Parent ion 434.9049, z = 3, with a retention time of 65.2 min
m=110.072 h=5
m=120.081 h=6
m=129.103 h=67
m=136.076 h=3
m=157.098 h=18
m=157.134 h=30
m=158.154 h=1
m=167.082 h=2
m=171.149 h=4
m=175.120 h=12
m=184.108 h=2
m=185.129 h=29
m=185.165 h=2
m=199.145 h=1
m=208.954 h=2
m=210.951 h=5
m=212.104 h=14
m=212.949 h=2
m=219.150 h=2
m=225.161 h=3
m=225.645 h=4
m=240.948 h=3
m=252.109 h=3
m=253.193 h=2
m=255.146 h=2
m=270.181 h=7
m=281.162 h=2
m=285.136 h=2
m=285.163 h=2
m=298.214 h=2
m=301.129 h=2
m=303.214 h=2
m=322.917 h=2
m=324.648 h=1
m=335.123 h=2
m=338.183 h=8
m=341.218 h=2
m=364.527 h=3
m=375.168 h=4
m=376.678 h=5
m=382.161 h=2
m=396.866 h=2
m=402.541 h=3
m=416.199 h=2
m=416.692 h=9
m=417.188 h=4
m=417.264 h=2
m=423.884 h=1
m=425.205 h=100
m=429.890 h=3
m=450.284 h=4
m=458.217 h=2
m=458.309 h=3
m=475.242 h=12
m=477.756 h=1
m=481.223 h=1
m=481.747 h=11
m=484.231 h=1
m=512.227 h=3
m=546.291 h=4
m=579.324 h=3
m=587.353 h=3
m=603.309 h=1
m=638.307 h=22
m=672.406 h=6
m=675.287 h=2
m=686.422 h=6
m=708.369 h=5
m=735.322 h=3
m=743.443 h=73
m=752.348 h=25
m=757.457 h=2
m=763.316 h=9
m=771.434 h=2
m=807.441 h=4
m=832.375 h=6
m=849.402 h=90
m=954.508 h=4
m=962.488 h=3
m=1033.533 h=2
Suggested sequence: GVLAIPNYHYR (99%)
Error: +3.7 ppm; Share of listed intensity explained: 70%; Bond coverage: 9 of 10; Protein match: Hydroperoxide isomerase ALOXE3 (ALOXE3, Q9BYJ1); Protein's organism: Homo sapiens; Residues whose order the peaks leave open: G1-V2
Peak annotations: 175.120 is y1+ +R; 338.183 is y2+ +Y; 475.242 is y3+ +H; 638.307 is y4+ +Y; 752.348 is y5+ +N; 376.678 is y5++; 849.402 is y6+ +P; 425.205 is y6++; 962.488 is y7+ +I; 481.747 is y7++; 1033.533 is y8+ +A; 157.098 is b2+ +GV; 270.181 is b3+ +L; 341.218 is b4+ +A; 458.217 is y3-NH3+; 735.322 is y5-NH3+; 832.375 is y6-NH3+; 416.692 is y6-NH3++; 129.103 is a2+; 157.134 is int(LA-CO); 184.108 is int(PN-CO); 185.129 is int(LA); 212.104 is int(PN); 298.214 is int(LAI); 301.129 is int(YH); 375.168 is int(PNY); 512.227 is int(PNYH); 675.287 is int(PNYHY); 110.072 is Imm-H; 136.076 is Imm-Y

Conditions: organism=Homo sapiens. The protease used was trypsin. Fragmentation used: HCD.